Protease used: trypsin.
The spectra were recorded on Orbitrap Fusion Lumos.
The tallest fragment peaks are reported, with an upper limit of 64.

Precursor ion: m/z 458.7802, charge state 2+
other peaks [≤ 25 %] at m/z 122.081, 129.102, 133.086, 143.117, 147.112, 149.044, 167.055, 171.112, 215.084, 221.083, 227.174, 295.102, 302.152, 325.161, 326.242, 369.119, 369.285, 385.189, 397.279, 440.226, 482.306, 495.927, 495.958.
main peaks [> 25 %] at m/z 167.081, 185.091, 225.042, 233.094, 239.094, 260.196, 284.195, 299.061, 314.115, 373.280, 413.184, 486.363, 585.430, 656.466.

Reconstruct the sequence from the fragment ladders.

Precursor neutral mass is 915.546 Da (m/z 458.7802, charge state 2+).

Start at 19.018 (water plus a proton) and follow the y series from the C-terminus:
y1 147.112: +128.094 = K
y2 260.196: +113.084 = L/I
y3 373.280: +113.084 = L/I
y4 486.363: +113.083 = L/I
y5 585.430: +99.067 = V
y6 656.466: +71.036 = A
How far from the last y ion to MH+? 260.09 = possibly E + M (order not shown)

So far the sequence reads <gap 260.09>AVLLLK, with masses in place of the unread parts. Mass does not tell L from I, so L stands for either.

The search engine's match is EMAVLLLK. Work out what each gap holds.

- EM: calculated 260.083, observed 260.09
The whole peptide comes to 915.546 Da, against 915.546 measured.

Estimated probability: 99%
Peaks accounted for: 147.112 = y1 | 260.196 = y2 | 373.280 = y3 | 486.363 = y4 | 585.430 = y5 | 656.466 = y6 | 129.102 = y1-H2O | 314.115 = b3-H2O | 413.184 = b4-H2O | 233.094 = a2 | 143.117 = int AV-CO | 171.112 = int AV | 227.174 = int LL | 284.195 = int AVL | 302.152 = int MAV | 326.242 = int VLL | 397.279 = int AVLL